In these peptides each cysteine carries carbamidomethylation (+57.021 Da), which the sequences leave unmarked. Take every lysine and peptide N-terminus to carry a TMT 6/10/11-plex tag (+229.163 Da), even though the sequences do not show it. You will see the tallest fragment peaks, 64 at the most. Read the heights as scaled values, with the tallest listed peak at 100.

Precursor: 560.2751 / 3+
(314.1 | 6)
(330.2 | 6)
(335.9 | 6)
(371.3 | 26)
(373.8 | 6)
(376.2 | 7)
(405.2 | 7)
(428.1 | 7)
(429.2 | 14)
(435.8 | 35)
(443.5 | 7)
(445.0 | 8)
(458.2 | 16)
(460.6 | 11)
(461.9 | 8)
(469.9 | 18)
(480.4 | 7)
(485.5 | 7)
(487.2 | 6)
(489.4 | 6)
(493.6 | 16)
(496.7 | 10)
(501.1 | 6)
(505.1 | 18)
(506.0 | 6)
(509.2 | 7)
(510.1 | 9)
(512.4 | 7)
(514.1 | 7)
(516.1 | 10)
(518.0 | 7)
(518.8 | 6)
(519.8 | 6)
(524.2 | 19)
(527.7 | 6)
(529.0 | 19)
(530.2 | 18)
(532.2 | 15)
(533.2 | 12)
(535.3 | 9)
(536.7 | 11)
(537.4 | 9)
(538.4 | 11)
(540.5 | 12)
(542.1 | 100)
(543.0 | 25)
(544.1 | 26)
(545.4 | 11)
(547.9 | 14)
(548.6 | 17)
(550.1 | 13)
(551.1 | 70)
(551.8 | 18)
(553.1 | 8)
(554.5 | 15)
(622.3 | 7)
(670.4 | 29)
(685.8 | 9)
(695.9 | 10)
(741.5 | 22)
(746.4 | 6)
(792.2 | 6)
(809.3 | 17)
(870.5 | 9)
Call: DLVLAEDEEM(+15.99)NR, 50%
Matched peaks:
(314.1 | 6) = ?
(330.2 | 6) = ?
(335.9 | 6) = ?
(371.3 | 26) = ?
(373.8 | 6) = ?
(376.2 | 7) = ?
(405.2 | 7) = y6^2
(428.1 | 7) = ?
(429.2 | 14) = ?
(435.8 | 35) = b6^2
(443.5 | 7) = ?
(445.0 | 8) = ?
(458.2 | 16) = b2
(460.6 | 11) = ?
(461.9 | 8) = ?
(469.9 | 18) = y7^2
(480.4 | 7) = ?
(485.5 | 7) = ?
(487.2 | 6) = ?
(489.4 | 6) = ?
(493.6 | 16) = b7^2
(496.7 | 10) = ?
(501.1 | 6) = ?
(505.1 | 18) = y8^2
(506.0 | 6) = ?
(509.2 | 7) = ?
(510.1 | 9) = ?
(512.4 | 7) = ?
(514.1 | 7) = ?
(516.1 | 10) = ?
(518.0 | 7) = ?
(518.8 | 6) = ?
(519.8 | 6) = ?
(524.2 | 19) = ?
(527.7 | 6) = ?
(529.0 | 19) = ?
(530.2 | 18) = ?
(532.2 | 15) = ?
(533.2 | 12) = ?
(535.3 | 9) = ?
(536.7 | 11) = ?
(537.4 | 9) = ?
(538.4 | 11) = ?
(540.5 | 12) = ?
(542.1 | 100) = ?
(543.0 | 25) = ?
(544.1 | 26) = ?
(545.4 | 11) = ?
(547.9 | 14) = ?
(548.6 | 17) = ?
(550.1 | 13) = ?
(551.1 | 70) = ?
(551.8 | 18) = ?
(553.1 | 8) = ?
(554.5 | 15) = parent-H2O^3
(622.3 | 7) = b9^2
(670.4 | 29) = b4
(685.8 | 9) = ?
(695.9 | 10) = b10^2
(741.5 | 22) = b5
(746.4 | 6) = ?
(792.2 | 6) = ?
(809.3 | 17) = y6
(870.5 | 9) = b6

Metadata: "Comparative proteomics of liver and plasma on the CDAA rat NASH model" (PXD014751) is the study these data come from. Taxonomy: Rattus norvegicus. enzyme=trypsin. Precursors were fragmented using CID; instrument: Orbitrap Fusion Lumos. Fragment tolerance: 0.5 m/z.